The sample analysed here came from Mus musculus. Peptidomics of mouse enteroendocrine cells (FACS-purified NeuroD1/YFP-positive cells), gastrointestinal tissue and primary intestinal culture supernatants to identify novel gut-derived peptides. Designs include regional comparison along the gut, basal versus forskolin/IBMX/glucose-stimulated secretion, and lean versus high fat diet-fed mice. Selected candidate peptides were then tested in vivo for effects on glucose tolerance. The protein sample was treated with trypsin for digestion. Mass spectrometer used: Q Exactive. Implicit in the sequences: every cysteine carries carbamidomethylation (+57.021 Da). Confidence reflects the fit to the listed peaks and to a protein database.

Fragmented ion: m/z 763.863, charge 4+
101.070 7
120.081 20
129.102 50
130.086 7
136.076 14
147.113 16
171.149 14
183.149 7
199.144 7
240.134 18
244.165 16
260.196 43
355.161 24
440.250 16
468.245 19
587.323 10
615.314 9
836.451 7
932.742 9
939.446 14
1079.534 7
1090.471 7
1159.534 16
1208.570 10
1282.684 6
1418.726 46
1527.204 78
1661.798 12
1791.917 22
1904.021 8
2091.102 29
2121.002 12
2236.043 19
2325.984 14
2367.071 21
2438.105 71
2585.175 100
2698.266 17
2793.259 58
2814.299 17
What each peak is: 147.113: y1, 260.196: y2, 1418.726: y12, 1661.798: y14, 939.446: y16 2+, 2121.002: y18, 2236.043: y19, 2367.071: y20, 2438.105: y21, 2585.175: y22, 2698.266: y23, 240.134: b2, 355.161: b3, 468.245: b4, 615.314: b5, 129.102: y1-H2O, 130.086: y1-NH3, 440.250: a4, 101.070: imm Q, 120.081: imm F, 136.076: imm Y
ID: (pyro)-QKDIFAMDDKSENEPIENEAARYDLK (very high)
PTMs: cyclisation to pyroglutamate on the N-terminus | Chemical formula: C131H202N34O48S | Theoretical neutral mass: 3051.4131 Da | Intensity explained: 62% | From protein: Succinate--CoA ligase [GDP-forming] subunit beta, mitochondrial (Suclg2, Q9Z2I8) | Protein's organism: Mus musculus | Order taken from the database: Q1-K2, D9-K10, S11-E12, N13-E14, P15-D24